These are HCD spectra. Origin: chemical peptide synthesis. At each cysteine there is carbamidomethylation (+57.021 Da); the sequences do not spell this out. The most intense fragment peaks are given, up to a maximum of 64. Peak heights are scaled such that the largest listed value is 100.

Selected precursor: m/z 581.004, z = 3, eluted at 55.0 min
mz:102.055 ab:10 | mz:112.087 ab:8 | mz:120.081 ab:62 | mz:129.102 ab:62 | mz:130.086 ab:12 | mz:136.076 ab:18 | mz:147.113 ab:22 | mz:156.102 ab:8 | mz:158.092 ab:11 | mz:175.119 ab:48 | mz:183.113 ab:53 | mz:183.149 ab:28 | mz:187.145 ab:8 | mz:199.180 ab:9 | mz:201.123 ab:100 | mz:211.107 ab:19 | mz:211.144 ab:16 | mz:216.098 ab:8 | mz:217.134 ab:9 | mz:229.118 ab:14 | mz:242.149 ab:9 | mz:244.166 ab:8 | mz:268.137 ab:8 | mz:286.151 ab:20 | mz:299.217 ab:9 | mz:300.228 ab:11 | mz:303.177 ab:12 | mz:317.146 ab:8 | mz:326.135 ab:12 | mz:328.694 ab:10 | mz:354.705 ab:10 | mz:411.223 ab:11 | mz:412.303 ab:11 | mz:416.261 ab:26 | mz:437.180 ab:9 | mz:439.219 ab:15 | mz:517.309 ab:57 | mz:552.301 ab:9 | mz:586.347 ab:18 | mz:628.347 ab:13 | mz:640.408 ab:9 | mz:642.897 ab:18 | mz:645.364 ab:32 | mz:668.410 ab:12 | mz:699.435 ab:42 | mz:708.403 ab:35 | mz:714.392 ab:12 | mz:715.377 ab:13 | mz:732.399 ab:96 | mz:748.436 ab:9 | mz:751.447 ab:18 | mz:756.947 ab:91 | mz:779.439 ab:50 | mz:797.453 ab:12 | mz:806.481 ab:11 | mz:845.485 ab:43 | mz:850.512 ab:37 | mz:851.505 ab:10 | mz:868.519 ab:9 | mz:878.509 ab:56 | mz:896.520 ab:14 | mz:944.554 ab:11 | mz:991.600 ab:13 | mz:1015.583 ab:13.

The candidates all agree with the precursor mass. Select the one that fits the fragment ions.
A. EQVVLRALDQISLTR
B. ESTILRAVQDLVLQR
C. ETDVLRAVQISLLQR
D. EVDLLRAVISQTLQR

The answer is D, EVDLLRAVISQTLQR. Count the b and y ions that match: 2 for A, 4 for B, 5 for C and 17 for D.

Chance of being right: 99%
What each peak is:
175.12	y1
303.18	y2
416.26	y3
517.31	y4
645.36	y5
732.40	y6
845.49	y7
944.55	y8
1015.58	y9
586.35	y10^2+
642.90	y11^2+
699.44	y12^2+
756.95	y13^2+
806.48	y14^2+
229.12	b2
797.45	b7
896.52	b8
158.09	y1-17
286.15	y2-17
628.35	y5-17
714.39	y6-18
715.38	y6-17
748.44	y13-17^2+
211.11	b2-18
326.14	b3-18
439.22	b4-18
552.30	b5-18
708.40	b6-18
354.71	b6-18^2+
779.44	b7-18
878.51	b8-18
991.60	b9-18
102.06	a1
201.12	a2
216.10	internal-SQ
242.15	internal-LQ
317.15	internal-SQT
112.09	immonium R-17